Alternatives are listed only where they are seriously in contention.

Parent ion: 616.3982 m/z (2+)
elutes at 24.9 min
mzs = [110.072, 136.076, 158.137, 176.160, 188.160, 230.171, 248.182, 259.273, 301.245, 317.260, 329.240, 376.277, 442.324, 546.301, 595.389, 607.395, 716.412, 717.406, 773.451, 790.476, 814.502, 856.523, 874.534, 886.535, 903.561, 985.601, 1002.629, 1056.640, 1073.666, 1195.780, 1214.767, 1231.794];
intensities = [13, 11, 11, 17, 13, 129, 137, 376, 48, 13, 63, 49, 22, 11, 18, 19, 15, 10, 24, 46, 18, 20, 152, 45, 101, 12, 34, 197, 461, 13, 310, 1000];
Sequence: [TMT6plex]-VLGGSGRK[TMT6plex]
P(correct): 90%
Chemical formula: C48[13C]8H100N14[15N]2O14
Share of listed intensity explained: 46%
Backbone bonds with an ion: 3 of 7
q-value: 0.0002
Measured neutral mass: 1230.782 Da
Fragment assignments:
m/z 1231.794: prec
m/z 230.171: whole tag
m/z 903.561: y7
m/z 329.240: b1
m/z 376.277: y1
m/z 301.245: a1
m/z 790.476: y6
m/z 886.535: y7-NH3
m/z 773.451: y6-NH3
m/z 442.324: b2
m/z 856.523: b7
m/z 607.395: prec-H2O(2+)

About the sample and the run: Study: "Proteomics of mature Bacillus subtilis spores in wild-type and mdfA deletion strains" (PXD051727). Organism: Bacillus subtilis PY79. Digestion protease: trypsin. What were the spectra measured on? Orbitrap Fusion.